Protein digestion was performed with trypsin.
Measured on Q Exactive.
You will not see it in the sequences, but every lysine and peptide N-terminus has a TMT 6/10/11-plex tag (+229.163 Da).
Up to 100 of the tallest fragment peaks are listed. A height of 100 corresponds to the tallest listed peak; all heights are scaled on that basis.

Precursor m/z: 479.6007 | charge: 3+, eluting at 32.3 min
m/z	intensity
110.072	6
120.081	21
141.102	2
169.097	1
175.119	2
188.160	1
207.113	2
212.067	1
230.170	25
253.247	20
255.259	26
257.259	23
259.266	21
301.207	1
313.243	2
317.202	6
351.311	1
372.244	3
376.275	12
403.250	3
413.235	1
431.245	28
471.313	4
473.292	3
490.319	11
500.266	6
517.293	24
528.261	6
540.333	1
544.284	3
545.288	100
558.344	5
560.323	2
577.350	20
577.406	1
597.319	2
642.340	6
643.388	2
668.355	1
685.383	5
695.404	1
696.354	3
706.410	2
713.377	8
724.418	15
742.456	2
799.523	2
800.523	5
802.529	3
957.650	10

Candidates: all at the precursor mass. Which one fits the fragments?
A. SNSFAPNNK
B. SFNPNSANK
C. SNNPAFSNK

C, SNNPAFSNK.

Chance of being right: 99%
Annotation:
- 120.081: imm. F
- 141.102: int(PA-CO)
- 169.097: int(PA)
- 230.170: intact tag
- 317.202: b1
- 376.275: y1
- 403.250: a2
- 413.235: b2-H2O
- 431.245: b2
- 473.292: y2-NH3
- 490.319: y2
- 517.293: a3
- 528.261: b3-NH3
- 545.288: b3
- 560.323: y3-NH3
- 577.350: y3
- 642.340: b4
- 685.383: a5
- 696.354: b5-NH3
- 706.410: y4-H2O
- 713.377: b5
- 724.418: y4